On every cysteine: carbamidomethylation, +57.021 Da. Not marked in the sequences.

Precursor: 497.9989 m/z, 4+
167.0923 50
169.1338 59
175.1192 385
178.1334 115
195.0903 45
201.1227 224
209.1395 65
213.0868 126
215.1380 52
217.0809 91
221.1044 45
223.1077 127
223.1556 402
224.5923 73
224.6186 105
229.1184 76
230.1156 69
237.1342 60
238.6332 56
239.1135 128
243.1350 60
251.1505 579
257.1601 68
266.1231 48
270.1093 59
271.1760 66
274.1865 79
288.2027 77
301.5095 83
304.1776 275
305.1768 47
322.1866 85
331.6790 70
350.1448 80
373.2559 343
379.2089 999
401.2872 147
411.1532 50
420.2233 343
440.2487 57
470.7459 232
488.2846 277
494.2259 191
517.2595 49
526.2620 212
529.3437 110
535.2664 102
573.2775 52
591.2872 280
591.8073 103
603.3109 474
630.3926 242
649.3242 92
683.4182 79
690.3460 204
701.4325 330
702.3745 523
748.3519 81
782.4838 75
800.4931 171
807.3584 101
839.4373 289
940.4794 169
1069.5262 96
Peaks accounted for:
y1	175.1192
internal-DL-28	201.1227
internal-HV-28	209.1395
internal-PD	213.0868
internal-LE-28	215.1380
internal-DT	217.0809
internal-TH-18	221.1044
a2	223.1556
internal-DL	229.1184
internal-HV	237.1342
b5^2	238.6332
internal-TH	239.1135
internal-LE	243.1350
b2	251.1505
y2-17	257.1601
internal-GPD	270.1093
y2	274.1865
b3-18	304.1776
b3	322.1866
y3	373.2559
b4	379.2089
y7^2	420.2233
y8^2	470.7459
y4	488.2846
y9-18^2	526.2620
y9^2	535.2664
b6-18	573.2775
b6	591.2872
y10^2	591.8073
y5	603.3109
y11^2	649.3242
y6	702.3745
y13-18^2	748.3519
b8	807.3584
y7	839.4373
y8	940.4794
y9	1069.5262
Candidates:
1. HLAGPDTDLETHVDDVVR (99%)
Elemental formula: C84H133N25O31
Calculated monoisotopic mass: 1987.9599 Da
Share of listed intensity explained: 73%
Cleavages seen: 16 of 17
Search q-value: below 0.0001
Stretches of unproven order: H1-L2
Likely co-fragmented peptide: SYKDPVVATQIIR, 3+, precursor 497.29. Ions: y2 288.2027, y3 401.2872, b4 494.2259, y4 529.3437, y5 630.3926, b6 690.3460, y6 701.4325, y7 800.4931

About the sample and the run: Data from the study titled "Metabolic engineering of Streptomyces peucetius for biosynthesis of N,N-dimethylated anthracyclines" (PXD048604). The sample was prepared from Streptomyces peucetius subsp. caesius. Protease: trypsin. The mass spectrometer used was Q Exactive HF, with HCD as the fragmentation method.